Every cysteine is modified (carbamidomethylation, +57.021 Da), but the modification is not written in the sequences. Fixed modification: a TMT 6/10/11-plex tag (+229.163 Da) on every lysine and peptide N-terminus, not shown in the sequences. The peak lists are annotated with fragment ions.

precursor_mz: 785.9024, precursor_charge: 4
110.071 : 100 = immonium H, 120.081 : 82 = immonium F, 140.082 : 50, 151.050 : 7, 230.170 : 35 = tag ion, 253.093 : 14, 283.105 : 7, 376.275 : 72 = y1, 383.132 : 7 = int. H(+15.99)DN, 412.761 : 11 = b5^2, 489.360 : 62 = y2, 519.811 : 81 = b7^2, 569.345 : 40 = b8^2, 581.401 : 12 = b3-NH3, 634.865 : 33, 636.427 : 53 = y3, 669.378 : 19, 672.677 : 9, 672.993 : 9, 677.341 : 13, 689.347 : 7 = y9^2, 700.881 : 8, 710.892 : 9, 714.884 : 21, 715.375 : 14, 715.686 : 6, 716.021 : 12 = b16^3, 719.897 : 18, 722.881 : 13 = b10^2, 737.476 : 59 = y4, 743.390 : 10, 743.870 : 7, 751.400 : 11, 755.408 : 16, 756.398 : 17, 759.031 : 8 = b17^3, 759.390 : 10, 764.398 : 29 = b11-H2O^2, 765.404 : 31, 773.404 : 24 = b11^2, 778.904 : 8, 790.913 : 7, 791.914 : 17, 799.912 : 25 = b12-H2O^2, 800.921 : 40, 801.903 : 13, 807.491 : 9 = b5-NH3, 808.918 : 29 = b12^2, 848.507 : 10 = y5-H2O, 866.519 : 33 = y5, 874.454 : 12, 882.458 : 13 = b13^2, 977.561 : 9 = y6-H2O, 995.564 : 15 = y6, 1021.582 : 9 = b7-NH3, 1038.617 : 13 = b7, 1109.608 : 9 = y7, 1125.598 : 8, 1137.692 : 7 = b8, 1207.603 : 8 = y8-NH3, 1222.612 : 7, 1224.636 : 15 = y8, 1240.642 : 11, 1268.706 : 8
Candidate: LVRPEVDVM(+15.99)CTAFH(+15.99)DNEETFLK, probability 0.75
Neutral mass: 3139.580 Da

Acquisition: The sample was sourced from Homo sapiens. Experimental condition: material: vitreous humor. Peptides were generated by digestion with trypsin. Instrument: Orbitrap Exploris 480 (fragmentation by HCD).